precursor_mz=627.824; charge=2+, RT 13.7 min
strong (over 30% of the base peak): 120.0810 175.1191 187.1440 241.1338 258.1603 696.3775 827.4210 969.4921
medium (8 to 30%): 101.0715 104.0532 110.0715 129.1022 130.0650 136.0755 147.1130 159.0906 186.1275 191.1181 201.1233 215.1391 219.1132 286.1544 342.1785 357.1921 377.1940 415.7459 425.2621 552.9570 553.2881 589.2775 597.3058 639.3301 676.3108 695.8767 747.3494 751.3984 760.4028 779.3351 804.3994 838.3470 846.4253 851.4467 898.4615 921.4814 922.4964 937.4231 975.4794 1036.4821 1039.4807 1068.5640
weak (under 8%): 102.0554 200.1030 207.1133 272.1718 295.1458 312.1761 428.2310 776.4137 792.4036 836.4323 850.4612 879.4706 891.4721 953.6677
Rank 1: WVAAMVGDIHR
P(correct): 99%
Chemical formula: C56H87N17O14S | Calculated monoisotopic mass: 1253.6339 Da | Matched intensity: 45% | Backbone bonds with an ion: 9 of 10 | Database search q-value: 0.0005
Annotation: y1 at 175.1191, y2 at 312.1761, y3 at 425.2621, y5 at 597.3058, y6 at 696.3775, y7 at 827.4210, y8 at 898.4615, y9 at 969.4921, y10 at 1068.5640, b2 at 286.1544, b3 at 357.1921, b4 at 428.2310, a2 at 258.1603, imm. M at 104.0532, imm. H at 110.0715, imm. W at 159.0906
Looks chimeric with: KGEM[Oxidation]NFDVVVASPDAMR [z=3] - y3 at 377.1940, y5 at 589.2775, y6 at 676.3108, y7 at 747.3494, b9 at 1036.4821

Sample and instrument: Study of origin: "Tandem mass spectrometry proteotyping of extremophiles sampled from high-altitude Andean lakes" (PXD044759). Recorded for this sample: organism: unclassified Chromatiaceae bacterium; strain: isolate SS13; material: cells. Cleavage enzyme: trypsin. The data come from Q Exactive HF.